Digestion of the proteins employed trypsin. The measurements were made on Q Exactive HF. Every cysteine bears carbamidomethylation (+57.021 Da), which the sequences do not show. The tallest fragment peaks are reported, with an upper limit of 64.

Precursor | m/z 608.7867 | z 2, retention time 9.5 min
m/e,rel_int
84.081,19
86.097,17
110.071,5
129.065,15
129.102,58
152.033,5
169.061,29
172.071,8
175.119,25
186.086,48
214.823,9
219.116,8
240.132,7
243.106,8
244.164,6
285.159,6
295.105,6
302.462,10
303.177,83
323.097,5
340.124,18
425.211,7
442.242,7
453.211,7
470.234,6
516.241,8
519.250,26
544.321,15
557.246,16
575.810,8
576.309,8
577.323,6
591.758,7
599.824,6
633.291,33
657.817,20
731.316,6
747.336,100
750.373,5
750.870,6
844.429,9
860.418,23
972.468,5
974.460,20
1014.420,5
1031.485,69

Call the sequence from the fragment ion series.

Precursor (2+) at m/z 608.7867: neutral mass 1215.559 Da.

y fragments, read from the C-terminus, starting with one water and one proton (19.018):
y1 175.119: +156.101 = R
y2 303.177: +128.058 = Q
y4 519.250: +216.073 = tentatively D + T, or E + S, order unknown
y5 633.291: +114.041 = N
y6 747.336: +114.045 = N
y7 860.418: +113.082 = L/I
y8 974.460: +114.042 = N
y9 1031.485: +57.025 = G
From the final y ion to the whole peptide (MH+): 185.08 = tentatively A + N, or G + Q, order unknown

The b ladder begins at 1.007 (a proton) and is read from the N-terminus:
b2 186.086: +185.079 = tentatively A + N, or G + Q, order unknown
b3 243.106: +57.020 = G
b5 470.234: +227.128 = tentatively A + R, or L/I + N, or Q + V, order unknown

Combined: [185.079 Da]GNLNN[216.073 Da]QR. These steps give only the mass of each gap. Any L could be I.

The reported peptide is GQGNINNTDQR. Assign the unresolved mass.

185.079: GQ, 185.080 by calculation
216.073: TD, 216.075 by calculation
The whole peptide comes to 1215.559 Da, against 1215.559 measured.

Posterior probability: 0.99
Fragment matches:
86.097	imm(L/I)
169.061	b2-NH3
172.071	internal GN
175.119	y1
186.086	b2
243.106	b3
303.177	y2
340.124	b4-NH3
442.242	a5
453.211	b5-NH3
470.234	b5
516.241	y9^2
519.250	y4
633.291	y5
747.336	y6
860.418	y7
974.460	y8
1031.485	y9